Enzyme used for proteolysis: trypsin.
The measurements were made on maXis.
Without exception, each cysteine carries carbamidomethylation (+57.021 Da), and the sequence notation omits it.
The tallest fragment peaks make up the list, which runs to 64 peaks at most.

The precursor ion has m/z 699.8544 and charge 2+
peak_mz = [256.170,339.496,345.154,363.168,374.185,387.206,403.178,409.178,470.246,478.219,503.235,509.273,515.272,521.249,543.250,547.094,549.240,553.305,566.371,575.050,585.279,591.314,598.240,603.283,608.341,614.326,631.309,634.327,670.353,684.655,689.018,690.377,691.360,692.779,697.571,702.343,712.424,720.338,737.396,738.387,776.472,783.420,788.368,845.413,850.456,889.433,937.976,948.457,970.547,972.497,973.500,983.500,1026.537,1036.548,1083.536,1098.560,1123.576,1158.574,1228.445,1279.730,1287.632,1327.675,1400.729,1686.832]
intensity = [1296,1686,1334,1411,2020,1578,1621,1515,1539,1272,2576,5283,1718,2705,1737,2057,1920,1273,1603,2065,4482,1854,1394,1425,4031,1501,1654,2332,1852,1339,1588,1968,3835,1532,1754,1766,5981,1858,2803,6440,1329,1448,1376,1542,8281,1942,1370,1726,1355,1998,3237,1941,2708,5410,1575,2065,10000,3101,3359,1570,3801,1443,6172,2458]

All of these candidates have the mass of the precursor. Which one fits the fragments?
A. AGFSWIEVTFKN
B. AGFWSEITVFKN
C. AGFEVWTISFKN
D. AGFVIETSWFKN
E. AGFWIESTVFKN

A, which is AGFSWIEVTFKN. b and y ions matched to peaks: 9 for A, 5 for B, 3 for C, 2 for D and 3 for E.

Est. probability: 0.99
Peak assignments:
* 345.154 = b4-H2O+
* 363.168 = b4+
* 387.206 = int(SWI)
* 509.273 = y4+
* 521.249 = a5+
* 549.240 = b5+
* 591.314 = y5-NH3+
* 608.341 = y5+
* 737.396 = y6+
* 850.456 = y7+
* 1036.548 = y8+
* 1123.576 = y9+
* 1327.675 = y11+